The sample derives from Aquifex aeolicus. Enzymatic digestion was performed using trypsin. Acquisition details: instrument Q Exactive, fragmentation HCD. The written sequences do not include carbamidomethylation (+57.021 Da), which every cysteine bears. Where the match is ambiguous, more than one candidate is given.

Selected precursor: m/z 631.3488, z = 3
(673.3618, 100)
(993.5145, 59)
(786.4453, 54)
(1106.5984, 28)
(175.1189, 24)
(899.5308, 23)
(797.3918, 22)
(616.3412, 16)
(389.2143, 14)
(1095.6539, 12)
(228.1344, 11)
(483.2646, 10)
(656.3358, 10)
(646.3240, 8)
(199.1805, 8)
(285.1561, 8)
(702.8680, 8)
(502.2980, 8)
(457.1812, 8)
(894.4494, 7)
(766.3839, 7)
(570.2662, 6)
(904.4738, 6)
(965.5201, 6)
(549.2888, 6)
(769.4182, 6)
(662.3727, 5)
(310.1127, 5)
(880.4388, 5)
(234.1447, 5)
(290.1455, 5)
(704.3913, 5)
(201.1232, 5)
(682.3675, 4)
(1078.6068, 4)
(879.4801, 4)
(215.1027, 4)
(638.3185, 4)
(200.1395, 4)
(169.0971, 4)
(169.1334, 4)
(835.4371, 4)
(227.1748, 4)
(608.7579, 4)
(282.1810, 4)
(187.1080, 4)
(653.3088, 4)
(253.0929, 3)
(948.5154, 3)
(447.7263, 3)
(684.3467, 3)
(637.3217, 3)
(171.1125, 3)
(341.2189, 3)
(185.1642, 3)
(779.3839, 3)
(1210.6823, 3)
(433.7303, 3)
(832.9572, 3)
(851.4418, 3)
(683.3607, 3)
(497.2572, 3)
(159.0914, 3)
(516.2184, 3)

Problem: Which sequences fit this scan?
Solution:
- GGILFGHDPVILGNLVDR (0.99)

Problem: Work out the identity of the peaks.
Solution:
int. GI: 171.11
y1: 175.12
int. VD-CO: 187.11
int. IL-CO: 199.18
a3: 200.14
int. VD: 215.10
int. IL: 227.17
b3: 228.13
int. HD: 253.09
int. LGN: 285.16
y2: 290.15
int. GHD: 310.11
b4: 341.22
y3: 389.21
b9++: 447.73
int. FGHD: 457.18
b10++: 497.26
y4: 502.30
y5: 616.34
y6-NH3: 656.34
y6: 673.36
b7: 682.37
y7-NH3: 769.42
b8-H2O: 779.38
y7: 786.45
b8: 797.39
y15++: 832.96
b9: 894.45
y8: 899.53
a10: 965.52
b10: 993.51
a11: 1078.61
y10: 1095.65
b11: 1106.60
y11: 1210.68

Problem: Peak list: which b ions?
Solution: b3, b4, b7, b8, b9, b10 and b11.

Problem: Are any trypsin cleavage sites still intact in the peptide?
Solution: It has none.